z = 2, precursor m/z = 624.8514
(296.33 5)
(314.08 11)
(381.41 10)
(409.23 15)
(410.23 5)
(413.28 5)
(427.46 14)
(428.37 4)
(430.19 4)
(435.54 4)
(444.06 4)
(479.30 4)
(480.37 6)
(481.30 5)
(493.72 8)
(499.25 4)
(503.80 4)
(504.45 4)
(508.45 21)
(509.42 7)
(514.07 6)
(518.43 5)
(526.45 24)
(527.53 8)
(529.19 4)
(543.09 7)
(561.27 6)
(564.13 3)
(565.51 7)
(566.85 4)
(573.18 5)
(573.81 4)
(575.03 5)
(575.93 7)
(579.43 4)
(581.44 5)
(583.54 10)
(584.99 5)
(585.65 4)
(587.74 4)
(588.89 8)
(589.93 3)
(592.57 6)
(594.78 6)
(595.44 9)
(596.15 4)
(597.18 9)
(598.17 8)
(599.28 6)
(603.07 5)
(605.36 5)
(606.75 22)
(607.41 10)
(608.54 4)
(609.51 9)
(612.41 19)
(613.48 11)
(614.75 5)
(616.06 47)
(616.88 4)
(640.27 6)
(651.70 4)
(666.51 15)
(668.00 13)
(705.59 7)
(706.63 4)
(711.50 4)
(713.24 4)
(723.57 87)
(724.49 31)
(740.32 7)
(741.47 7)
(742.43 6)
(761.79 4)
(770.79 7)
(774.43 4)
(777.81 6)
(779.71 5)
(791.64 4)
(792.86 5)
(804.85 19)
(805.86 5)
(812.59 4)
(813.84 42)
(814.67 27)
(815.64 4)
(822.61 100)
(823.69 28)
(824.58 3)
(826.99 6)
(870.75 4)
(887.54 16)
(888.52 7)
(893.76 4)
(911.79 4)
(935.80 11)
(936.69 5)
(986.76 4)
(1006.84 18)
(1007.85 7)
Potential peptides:
* EIAIVGGTGIYR (0.99)
Modifications: none
Molecular formula: C56H93N15O17
Calculated mass: 1247.6874 Da
Precursor error: +0.7 ppm
Matched intensity: 45%
Bond coverage: 6 of 11
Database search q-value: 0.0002
Precursor neutral mass: 1247.688 Da
Stretches of unproven order: E1-I2, T8-R12
Peak assignments: 822.61 = y8, 723.57 = y7, 616.06 = precursor-H2O²⁺, 724.49 = y7 M+1, 823.69 = y8 M+1, 526.45 = b5, 508.45 = y4 or b5-H2O, 1006.84 = y10, 666.51 = y6, 427.46 = b4, 935.80 = y9, 583.54 = b6, 609.51 = y5, 527.53 = b5 M+1, 565.51 = b6-H2O, 1007.85 = y10 M+1, 936.69 = y9 M+1, 296.33 = b3-H2O, 893.76 = b10-H2O, 428.37 = b4 M+1

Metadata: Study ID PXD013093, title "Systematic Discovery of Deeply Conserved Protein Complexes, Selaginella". The specimen is from Selaginella moellendorffii. The sample: run type: fraction series; material: green tissue; extract: native protein extract, size exclusion chromatography; fraction: SEC fraction 03. Protease used: trypsin. Measured on Orbitrap Fusion Lumos. Expect fragment mass errors of up to 0.5 m/z.